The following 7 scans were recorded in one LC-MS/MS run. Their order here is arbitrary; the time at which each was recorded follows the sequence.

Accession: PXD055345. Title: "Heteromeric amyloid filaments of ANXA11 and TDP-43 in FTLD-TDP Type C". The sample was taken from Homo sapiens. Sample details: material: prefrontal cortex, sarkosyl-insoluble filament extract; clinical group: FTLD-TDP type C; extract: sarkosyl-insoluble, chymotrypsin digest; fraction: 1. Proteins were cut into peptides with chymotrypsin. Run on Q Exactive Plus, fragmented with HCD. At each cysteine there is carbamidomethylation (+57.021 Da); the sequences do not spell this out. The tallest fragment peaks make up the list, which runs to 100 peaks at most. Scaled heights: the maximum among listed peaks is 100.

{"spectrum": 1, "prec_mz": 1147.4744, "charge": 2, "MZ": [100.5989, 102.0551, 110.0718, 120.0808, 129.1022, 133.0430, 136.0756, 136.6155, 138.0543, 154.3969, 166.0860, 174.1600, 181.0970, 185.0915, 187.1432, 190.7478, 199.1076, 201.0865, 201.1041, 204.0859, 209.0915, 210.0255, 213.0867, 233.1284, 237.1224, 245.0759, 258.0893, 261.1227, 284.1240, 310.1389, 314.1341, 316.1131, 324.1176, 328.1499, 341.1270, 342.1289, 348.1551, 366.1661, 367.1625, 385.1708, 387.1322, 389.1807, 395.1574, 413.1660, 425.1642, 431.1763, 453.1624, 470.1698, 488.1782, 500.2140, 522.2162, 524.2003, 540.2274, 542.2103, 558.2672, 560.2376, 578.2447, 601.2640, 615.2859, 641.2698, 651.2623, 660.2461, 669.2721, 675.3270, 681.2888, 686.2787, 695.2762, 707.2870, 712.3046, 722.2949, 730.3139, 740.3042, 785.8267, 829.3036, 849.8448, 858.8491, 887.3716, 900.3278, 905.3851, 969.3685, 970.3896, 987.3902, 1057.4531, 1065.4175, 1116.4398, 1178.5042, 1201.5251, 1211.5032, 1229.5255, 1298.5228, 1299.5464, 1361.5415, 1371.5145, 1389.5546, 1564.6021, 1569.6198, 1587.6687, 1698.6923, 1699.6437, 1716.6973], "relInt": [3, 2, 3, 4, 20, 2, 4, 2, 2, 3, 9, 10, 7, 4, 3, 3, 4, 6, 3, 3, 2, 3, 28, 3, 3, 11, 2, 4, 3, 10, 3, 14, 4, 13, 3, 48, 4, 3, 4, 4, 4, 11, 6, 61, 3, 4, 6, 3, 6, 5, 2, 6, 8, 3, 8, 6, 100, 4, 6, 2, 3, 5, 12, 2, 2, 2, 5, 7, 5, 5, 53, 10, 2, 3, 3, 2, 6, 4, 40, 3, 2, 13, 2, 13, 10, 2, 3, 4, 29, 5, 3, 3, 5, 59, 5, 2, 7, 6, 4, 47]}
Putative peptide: KGEGWGDPCELCPTEPDEAF
Estimated probability: 0.99
Annotation: 166.0860: y1+, 237.1224: y2+, 366.1661: y3+, 578.2447: y5+, 707.2870: y6+, 905.3851: y8+, 1065.4175: y9+, 1178.5042: y10+, 558.2672: b5+, 615.2859: b6+, 730.3139: b7+, 987.3902: b9+, 1116.4398: b10+, 1229.5255: b11+, 1389.5546: b12+, 695.2762: b12++, 1587.6687: b14+, 1716.6973: b15+, 858.8491: b15++, 348.1551: y3-H2O+, 560.2376: y5-H2O+, 887.3716: y8-H2O+, 712.3046: b7-H2O+, 1211.5032: b11-H2O+, 686.2787: b12-H2O++, 785.8267: b14-NH3++, 1698.6923: b15-H2O+, 849.8448: b15-H2O++, 1201.5251: a11+, 181.0970: internal PT-H2O, 185.0915: internal DP-CO, 199.1076: internal PT, 201.0865: internal EA, 213.0867: internal DP, 245.0759: internal DE, 258.0893: internal PC, 310.1389: internal PTE-H2O, 316.1131: internal DEA, 324.1176: internal EPD-H2O, 328.1499: internal PTE, 342.1289: internal EPD, 387.1322: internal PCE, 413.1660: internal PDEA, 488.1782: internal CPTE, 500.2140: internal PCEL, 540.2274: internal PTEPD, 660.2461: internal PCELC, 669.2721: internal PTEPDE, 102.0551: Imm-E, 120.0808: Imm-F, 133.0430: Imm-C(cam)
Eluted at 90.9 min

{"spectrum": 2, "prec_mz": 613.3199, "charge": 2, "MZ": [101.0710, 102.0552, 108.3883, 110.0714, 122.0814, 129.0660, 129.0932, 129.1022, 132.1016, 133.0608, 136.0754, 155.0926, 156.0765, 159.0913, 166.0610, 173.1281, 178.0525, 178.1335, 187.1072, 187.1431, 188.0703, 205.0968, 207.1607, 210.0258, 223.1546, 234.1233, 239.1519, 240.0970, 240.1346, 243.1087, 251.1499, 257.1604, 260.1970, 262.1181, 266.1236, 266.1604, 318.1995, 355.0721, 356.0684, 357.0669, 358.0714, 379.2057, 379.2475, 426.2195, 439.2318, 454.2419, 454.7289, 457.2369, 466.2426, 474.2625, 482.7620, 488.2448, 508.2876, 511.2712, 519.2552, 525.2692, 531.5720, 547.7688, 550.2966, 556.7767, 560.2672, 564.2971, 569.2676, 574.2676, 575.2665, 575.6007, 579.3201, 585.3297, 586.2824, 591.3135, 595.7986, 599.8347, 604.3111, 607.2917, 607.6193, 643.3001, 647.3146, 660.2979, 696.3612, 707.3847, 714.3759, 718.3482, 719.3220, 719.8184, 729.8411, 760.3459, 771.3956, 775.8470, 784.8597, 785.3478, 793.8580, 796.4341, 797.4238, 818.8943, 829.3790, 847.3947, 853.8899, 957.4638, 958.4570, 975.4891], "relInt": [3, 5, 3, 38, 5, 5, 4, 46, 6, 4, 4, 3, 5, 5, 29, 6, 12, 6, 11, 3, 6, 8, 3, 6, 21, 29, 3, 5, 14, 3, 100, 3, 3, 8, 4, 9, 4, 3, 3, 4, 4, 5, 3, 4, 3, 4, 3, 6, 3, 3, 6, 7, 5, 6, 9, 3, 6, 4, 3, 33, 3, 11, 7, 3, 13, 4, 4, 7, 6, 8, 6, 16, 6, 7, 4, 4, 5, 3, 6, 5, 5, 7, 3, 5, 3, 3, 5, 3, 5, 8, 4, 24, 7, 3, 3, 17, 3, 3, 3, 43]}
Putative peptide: LHKEAQKEGW
Estimated probability: 0.99
Annotation: 205.0968: y1+, 262.1181: y2+, 519.2552: y4+, 647.3146: y5+, 718.3482: y6+, 847.3947: y7+, 975.4891: y8+, 488.2448: y8++, 556.7767: y9++, 251.1499: b2+, 379.2475: b3+, 508.2876: b4+, 579.3201: b5+, 707.3847: b6+, 482.7620: b8++, 511.2712: b9++, 829.3790: y7-H2O+, 958.4570: y8-NH3+, 547.7688: y9-H2O++, 223.1546: a2+, 604.3111: precursor-H2O++, 257.1604: internal QK, 266.1604: internal HK, 457.2369: internal KEAQ, 466.2426: internal HKEA, 101.0710: Imm-Q, 102.0552: Imm-E, 110.0714: Imm-H, 159.0913: Imm-W
Eluted at 15.8 min

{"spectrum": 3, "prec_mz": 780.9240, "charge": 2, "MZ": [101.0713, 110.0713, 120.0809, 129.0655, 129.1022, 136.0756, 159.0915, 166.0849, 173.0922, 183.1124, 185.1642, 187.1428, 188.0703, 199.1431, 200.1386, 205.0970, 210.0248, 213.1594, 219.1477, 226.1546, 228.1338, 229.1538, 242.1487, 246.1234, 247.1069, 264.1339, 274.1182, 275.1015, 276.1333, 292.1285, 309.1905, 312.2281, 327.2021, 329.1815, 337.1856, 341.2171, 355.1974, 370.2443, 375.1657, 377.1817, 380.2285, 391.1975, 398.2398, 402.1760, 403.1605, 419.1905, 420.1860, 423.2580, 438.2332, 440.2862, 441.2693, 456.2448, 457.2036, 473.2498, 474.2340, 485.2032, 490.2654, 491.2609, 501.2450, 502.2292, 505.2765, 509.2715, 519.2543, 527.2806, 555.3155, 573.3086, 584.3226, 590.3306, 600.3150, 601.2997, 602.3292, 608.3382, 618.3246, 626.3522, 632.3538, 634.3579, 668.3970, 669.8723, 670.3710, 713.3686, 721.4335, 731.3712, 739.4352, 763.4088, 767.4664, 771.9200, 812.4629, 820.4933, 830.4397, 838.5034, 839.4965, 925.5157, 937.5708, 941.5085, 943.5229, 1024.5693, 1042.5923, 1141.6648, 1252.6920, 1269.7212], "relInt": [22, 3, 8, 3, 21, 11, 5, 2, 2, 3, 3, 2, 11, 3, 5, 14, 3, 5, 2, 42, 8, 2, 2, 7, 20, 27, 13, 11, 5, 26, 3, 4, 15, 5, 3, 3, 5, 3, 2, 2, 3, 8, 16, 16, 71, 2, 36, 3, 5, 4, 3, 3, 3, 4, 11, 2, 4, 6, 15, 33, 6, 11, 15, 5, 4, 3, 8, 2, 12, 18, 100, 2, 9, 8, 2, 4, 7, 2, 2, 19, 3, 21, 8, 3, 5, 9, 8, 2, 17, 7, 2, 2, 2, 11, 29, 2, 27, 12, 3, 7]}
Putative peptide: QYQVVLVEPKTAW
Estimated probability: 0.99
Annotation: 205.0970: y1+, 276.1333: y2+, 377.1817: y3+, 505.2765: y4+, 602.3292: y5+, 731.3712: y6+, 830.4397: y7+, 943.5229: y8+, 1042.5923: y9+, 1141.6648: y10+, 1269.7212: y11+, 292.1285: b2+, 420.1860: b3+, 519.2543: b4+, 618.3246: b5+, 584.3226: y5-H2O+, 925.5157: y8-H2O+, 1252.6920: y11-NH3+, 626.3522: y11-H2O++, 274.1182: b2-H2O+, 275.1015: b2-NH3+, 402.1760: b3-H2O+, 403.1605: b3-NH3+, 501.2450: b4-H2O+, 502.2292: b4-NH3+, 600.3150: b5-H2O+, 601.2997: b5-NH3+, 812.4629: b7-H2O+, 941.5085: b8-H2O+, 634.3579: b11-H2O++, 669.8723: b12-H2O++, 670.3710: b12-NH3++, 101.0713: a1+, 264.1339: a2+, 491.2609: a4+, 590.3306: a5+, 771.9200: precursor-H2O++, 173.0922: internal TA, 185.1642: internal VL-CO, 199.1431: internal VV, 200.1386: internal QV-CO, 213.1594: internal VL, 226.1546: internal PK, 228.1338: internal QV, 312.2281: internal VVL, 327.2021: internal QVV, 337.1856: internal EPK-H2O, 355.1974: internal EPK, 391.1975: internal YQV, 398.2398: internal PKTA, 440.2862: internal QVVL, 441.2693: internal VLVE, 456.2448: internal EPKT, 490.2654: internal YQVV, 136.0756: Imm-Y, 159.0915: Imm-W
Eluted at 92.2 min

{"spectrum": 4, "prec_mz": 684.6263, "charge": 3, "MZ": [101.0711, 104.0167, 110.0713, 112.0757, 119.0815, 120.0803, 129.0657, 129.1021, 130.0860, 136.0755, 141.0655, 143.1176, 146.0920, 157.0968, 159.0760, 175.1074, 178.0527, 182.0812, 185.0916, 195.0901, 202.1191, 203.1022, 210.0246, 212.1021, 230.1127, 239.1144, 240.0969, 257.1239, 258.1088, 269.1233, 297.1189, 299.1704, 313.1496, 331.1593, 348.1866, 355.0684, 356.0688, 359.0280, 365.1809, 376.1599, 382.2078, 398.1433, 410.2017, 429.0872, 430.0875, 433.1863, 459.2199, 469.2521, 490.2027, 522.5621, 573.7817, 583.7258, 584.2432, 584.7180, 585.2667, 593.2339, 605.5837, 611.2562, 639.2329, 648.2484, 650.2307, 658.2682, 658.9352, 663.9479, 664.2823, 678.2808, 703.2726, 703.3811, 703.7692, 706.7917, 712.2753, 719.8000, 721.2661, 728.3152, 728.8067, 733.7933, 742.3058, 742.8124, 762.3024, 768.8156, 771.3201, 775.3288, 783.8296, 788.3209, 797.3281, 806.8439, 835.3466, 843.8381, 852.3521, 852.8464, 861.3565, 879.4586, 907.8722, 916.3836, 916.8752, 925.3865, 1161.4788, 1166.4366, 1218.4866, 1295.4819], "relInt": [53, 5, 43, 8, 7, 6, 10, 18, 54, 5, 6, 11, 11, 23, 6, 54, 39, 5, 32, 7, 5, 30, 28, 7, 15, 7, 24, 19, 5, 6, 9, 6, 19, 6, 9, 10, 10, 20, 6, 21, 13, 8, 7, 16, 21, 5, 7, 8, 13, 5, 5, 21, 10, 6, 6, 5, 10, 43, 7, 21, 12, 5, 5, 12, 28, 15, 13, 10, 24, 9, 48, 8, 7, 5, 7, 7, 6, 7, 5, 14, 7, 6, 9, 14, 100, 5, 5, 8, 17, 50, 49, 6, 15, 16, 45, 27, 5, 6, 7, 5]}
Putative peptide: TTQQGIQECREACGGHGY
Estimated probability: 0.99
Annotation: 182.0812: y1+, 376.1599: y3+, 433.1863: y4+, 490.2027: y5+, 650.2307: y6+, 721.2661: y7+, 1166.4366: y10+, 583.7258: y10++, 1295.4819: y11+, 648.2484: y11++, 712.2753: y12++, 768.8156: y13++, 797.3281: y14++, 861.3565: y15++, 925.3865: y16++, 203.1022: b2+, 331.1593: b3+, 459.2199: b4+, 639.2329: y11-H2O++, 703.2726: y12-H2O++, 703.7692: y12-NH3++, 788.3209: y14-H2O++, 852.3521: y15-H2O++, 852.8464: y15-NH3++, 916.3836: y16-H2O++, 916.8752: y16-NH3++, 185.0916: b2-H2O+, 313.1496: b3-H2O+, 175.1074: a2+, 202.1191: internal TQ-CO, 212.1021: internal TQ-H2O, 230.1127: internal TQ, 240.0969: internal QE-H2O, 257.1239: internal QQ, 258.1088: internal QE, 299.1704: internal QGI, 101.0711: Imm-Q, 110.0713: Imm-H, 136.0755: Imm-Y
Eluted at 26.8 min

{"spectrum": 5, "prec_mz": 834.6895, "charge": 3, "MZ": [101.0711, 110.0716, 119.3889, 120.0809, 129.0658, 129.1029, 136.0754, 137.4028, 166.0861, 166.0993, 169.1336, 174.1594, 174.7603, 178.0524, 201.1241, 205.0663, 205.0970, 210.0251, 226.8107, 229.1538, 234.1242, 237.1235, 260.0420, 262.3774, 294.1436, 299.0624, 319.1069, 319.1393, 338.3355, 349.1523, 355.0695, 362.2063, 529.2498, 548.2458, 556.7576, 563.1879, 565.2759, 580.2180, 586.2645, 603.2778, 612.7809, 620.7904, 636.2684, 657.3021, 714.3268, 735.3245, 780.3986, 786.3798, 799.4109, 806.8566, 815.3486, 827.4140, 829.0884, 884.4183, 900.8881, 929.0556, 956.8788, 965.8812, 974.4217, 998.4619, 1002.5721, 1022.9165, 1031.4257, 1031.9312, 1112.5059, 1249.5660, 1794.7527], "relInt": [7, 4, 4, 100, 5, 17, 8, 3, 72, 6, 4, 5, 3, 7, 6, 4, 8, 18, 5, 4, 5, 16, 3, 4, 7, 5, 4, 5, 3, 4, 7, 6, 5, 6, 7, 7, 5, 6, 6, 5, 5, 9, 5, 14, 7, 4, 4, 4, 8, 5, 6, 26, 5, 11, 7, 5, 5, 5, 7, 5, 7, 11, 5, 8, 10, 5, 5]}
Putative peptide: GNSRGGGAGLGNNQGSNMGGGM[Oxidation]NFGAF
Estimated probability: 0.95
Annotation: 166.0861: y1+, 237.1235: y2+, 294.1436: y3+, 529.2498: b6+, 586.2645: b7+, 657.3021: b8+, 714.3268: b9+, 827.4140: b10+, 884.4183: b11+, 998.4619: b12+, 1112.5059: b13+, 556.7576: b13++, 620.7904: b14++, 815.3486: b18++, 900.8881: b21++, 974.4217: b22++, 1031.4257: b23++, 349.1523: b9-NH3++, 548.2458: b13-NH3++, 806.8566: b18-NH3++, 965.8812: b22-NH3++, 1022.9165: b23-NH3++, 799.4109: a10+, 129.0658: internal GA, 205.0970: internal FG, 319.1069: internal GM[Oxidation]N, 319.1393: internal NFG, 101.0711: Imm-Q, 120.0809: Imm-F, 1031.9312: b23++ M+1
Eluted at 73.6 min

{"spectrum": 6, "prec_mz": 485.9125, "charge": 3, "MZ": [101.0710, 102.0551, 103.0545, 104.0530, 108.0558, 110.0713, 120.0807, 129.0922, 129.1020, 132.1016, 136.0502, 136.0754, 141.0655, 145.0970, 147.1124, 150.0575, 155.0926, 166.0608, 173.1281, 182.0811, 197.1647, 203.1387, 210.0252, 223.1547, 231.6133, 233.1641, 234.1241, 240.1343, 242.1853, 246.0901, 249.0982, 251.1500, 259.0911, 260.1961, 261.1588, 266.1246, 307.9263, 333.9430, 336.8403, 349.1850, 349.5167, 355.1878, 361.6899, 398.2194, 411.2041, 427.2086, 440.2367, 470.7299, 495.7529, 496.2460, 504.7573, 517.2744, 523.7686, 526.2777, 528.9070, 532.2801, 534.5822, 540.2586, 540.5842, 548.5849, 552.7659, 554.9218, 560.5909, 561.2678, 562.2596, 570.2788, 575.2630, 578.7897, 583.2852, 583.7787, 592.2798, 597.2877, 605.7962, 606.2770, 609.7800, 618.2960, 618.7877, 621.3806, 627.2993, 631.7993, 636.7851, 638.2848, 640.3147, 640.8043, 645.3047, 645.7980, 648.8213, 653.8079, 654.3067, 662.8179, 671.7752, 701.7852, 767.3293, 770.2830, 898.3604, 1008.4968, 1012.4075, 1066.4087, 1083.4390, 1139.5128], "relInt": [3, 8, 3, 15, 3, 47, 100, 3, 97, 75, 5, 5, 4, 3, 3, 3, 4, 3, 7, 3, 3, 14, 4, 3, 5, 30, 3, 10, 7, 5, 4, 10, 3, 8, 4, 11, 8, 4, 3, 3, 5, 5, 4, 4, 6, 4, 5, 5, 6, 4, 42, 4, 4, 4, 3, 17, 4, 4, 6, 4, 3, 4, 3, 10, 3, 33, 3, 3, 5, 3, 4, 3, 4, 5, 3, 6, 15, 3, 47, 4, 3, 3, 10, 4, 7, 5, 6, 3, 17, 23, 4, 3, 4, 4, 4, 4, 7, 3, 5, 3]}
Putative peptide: LKKNHEEEMNAL
Estimated probability: 0.99
Annotation: 132.1016: y1+, 203.1387: y2+, 242.1853: b2+, 621.3806: b5+, 440.2367: b7++, 504.7573: b8++, 570.2788: b9++, 627.2993: b10++, 662.8179: b11++, 495.7529: b8-H2O++, 496.2460: b8-NH3++, 561.2678: b9-H2O++, 618.2960: b10-H2O++, 618.7877: b10-NH3++, 653.8079: b11-H2O++, 654.3067: b11-NH3++, 102.0551: Imm-E, 104.0530: Imm-M, 110.0713: Imm-H
Eluted at 22.9 min

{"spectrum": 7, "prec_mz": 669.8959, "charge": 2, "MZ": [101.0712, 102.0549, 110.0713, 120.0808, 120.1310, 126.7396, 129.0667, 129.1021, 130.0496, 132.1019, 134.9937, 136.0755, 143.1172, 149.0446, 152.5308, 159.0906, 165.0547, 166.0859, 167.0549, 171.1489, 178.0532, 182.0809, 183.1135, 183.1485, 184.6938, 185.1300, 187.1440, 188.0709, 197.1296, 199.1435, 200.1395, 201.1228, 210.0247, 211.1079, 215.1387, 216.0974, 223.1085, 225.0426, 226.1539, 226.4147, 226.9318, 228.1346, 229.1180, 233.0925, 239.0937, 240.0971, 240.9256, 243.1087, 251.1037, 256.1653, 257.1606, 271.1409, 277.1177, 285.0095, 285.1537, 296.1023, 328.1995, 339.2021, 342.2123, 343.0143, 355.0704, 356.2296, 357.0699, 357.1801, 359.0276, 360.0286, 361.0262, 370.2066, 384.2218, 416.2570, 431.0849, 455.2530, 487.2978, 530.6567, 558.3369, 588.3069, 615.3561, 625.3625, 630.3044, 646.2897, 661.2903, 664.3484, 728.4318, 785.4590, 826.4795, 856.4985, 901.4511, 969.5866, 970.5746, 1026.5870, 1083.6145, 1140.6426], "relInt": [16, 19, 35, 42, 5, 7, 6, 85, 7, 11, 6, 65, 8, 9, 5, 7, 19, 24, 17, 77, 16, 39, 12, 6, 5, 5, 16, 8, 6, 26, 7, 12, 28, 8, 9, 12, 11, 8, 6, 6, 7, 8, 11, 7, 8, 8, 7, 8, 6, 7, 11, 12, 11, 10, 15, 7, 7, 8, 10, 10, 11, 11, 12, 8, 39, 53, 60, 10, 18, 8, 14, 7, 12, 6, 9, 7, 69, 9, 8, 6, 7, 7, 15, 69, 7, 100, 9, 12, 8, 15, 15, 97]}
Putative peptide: VVGGGIAGLGAAQRL
Estimated probability: 0.99
Annotation: 132.1019: y1+, 416.2570: y3+, 487.2978: y4+, 558.3369: y5+, 615.3561: y6+, 728.4318: y7+, 785.4590: y8+, 856.4985: y9+, 969.5866: y10+, 1083.6145: y12+, 1140.6426: y13+, 199.1435: b2+, 256.1653: b3+, 370.2066: b5+, 171.1489: a2+, 342.2123: a5+, 228.1346: internal GGI, 271.1409: internal AAQ, 285.1537: internal GGGI, 101.0712: Imm-Q
Eluted at 81.8 min